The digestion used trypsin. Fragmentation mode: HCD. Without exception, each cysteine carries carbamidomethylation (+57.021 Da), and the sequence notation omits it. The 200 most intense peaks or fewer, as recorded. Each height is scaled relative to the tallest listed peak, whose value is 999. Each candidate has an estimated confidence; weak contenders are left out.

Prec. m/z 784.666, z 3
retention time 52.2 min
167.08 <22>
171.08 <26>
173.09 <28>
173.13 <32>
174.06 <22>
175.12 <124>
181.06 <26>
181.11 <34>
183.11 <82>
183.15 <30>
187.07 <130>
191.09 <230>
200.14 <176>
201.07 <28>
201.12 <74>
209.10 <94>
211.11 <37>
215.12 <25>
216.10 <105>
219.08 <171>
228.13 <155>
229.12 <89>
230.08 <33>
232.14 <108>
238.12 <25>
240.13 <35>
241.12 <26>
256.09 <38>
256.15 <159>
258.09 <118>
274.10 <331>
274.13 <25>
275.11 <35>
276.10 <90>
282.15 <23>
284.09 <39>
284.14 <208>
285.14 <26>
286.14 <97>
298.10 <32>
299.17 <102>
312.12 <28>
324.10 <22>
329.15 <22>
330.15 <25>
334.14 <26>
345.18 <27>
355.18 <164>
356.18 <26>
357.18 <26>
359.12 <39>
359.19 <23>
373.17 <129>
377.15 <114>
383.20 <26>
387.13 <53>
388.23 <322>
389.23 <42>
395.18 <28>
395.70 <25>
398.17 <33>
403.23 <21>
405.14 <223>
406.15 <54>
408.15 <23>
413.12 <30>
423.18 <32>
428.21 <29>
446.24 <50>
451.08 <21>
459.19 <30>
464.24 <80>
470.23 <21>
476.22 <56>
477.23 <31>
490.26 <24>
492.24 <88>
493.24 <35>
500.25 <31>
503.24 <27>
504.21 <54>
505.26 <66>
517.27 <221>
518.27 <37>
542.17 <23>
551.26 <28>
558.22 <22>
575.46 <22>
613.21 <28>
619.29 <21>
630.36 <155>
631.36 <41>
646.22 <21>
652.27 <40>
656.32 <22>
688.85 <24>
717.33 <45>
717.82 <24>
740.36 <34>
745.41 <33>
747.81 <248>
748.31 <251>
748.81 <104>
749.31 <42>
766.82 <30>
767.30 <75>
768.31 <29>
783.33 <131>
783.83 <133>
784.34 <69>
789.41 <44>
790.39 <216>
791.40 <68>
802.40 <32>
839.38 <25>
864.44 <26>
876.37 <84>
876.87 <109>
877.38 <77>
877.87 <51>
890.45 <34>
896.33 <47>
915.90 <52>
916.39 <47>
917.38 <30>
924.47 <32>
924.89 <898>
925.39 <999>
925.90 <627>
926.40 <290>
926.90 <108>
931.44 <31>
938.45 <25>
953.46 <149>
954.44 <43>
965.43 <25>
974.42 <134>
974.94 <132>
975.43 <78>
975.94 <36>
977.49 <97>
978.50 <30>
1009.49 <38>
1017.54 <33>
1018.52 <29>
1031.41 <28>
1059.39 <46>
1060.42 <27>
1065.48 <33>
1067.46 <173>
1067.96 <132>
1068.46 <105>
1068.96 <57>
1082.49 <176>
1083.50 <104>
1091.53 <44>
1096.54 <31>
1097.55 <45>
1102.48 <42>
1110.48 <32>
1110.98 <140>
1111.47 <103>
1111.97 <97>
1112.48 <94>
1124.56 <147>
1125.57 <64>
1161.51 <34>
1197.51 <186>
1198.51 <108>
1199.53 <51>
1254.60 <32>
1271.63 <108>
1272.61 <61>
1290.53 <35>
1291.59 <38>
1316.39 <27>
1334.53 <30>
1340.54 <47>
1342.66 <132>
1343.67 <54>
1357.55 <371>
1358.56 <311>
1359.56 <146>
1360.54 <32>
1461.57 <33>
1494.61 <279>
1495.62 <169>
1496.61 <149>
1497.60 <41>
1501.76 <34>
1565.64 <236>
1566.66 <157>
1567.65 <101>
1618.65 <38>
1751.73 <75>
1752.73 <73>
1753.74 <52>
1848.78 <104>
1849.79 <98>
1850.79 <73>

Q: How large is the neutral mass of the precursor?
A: 2350.976 Da. Working: subtract the proton mass 1.00728 from the m/z, then multiply by 3.

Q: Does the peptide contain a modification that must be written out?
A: No, there is none to report.

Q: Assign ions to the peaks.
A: 175.12 [y1 +R] | 232.14 [y2 +G] | 388.23 [y4 +GV] | 517.27 [y5 +E] | 630.36 [y6 +L] | 790.39 [y7 +C] | 395.70 [y7 2+] | 953.46 [y8 +Y] | 477.23 [y8 2+] | 1082.49 [y9 +E] | 1357.55 [y11 +CD] | 1494.61 [y12 +H] | 747.81 [y12 2+] | 1565.64 [y13 +A] | 1751.73 [y14 +W] | 876.37 [y14 2+] | 1848.78 [y15 +P] | 924.89 [y15 2+] | 974.42 [y16 2+ +V] | 1067.46 [y18 2+ +GE] | 1110.98 [y19 2+ +S] | 219.08 [b2 +MS] | 276.10 [b3 +G] | 405.14 [b4 +E] | 504.21 [b5 +V] | 215.12 [y2-NH3] | 500.25 [y5-NH3] | 1340.54 [y11-NH3] | 916.39 [y15-NH3 2+] | 965.43 [y16-H2O 2+] | 201.07 [b2-H2O] | 258.09 [b3-H2O] | 387.13 [b4-H2O] | 191.09 [a2] | 377.15 [a4] | 476.22 [a5] | 181.11 [internal-AH-CO] | 187.07 [internal-GE] | 201.12 [internal-EV-CO] | 209.10 [internal-AH] | 211.11 [internal-EV-H2O] | 229.12 [internal-EV] | 256.09 [internal-SGE-H2O] | 256.15 [internal-PW-CO] | 274.10 [internal-SGE] | 284.14 [internal-PW] | 286.14 [internal-GEV] | 298.10 [internal-HC] | 324.10 [internal-YC] | 355.18 [internal-PWA] | 373.17 [internal-SGEV] | 395.18 [internal-WAH] | 413.12 [internal-HCD] | 492.24 [internal-PWAH] | 542.17 [internal-HCDE] | 652.27 [internal-PWAHC] | 767.30 [internal-PWAHCD] | 275.11 [internal-SGE iso1] | 285.14 [internal-PW iso1] | 356.18 [internal-PWA iso1] | 389.23 [y4 iso1] | 406.15 [b4 iso1] | 493.24 [internal-PWAH iso1] | 518.27 [y5 iso1] | 631.36 [y6 iso1] | 748.31 [y12 2+ iso1] | 748.81 [y12 2+ iso2] | 791.40 [y7 iso1] | 876.87 [y14 2+ iso1] | 877.38 [y14 2+ iso2] | 877.87 [y14 2+ iso3] | 925.39 [y15 2+ iso1] | 925.90 [y15 2+ iso2] | 926.40 [y15 2+ iso3] | 1067.96 [y18 2+ iso1] | 1068.46 [y18 2+ iso2] | 1068.96 [y18 2+ iso3] | 1083.50 [y9 iso1] | 1111.47 [y19 2+ iso1] | 1111.97 [y19 2+ iso2] | 1112.48 [y19 2+ iso3] | 1358.56 [y11 iso1] | 1359.56 [y11 iso2] | 1495.62 [y12 iso1] | 1496.61 [y12 iso2] | 1497.60 [y12 iso3] | 1752.73 [y14 iso1] | 1753.74 [y14 iso2] | 1849.79 [y15 iso1] | 1850.79 [y15 iso2]

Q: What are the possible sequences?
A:
  MSGEVPWAHCDEYCLEGVGR, 0.99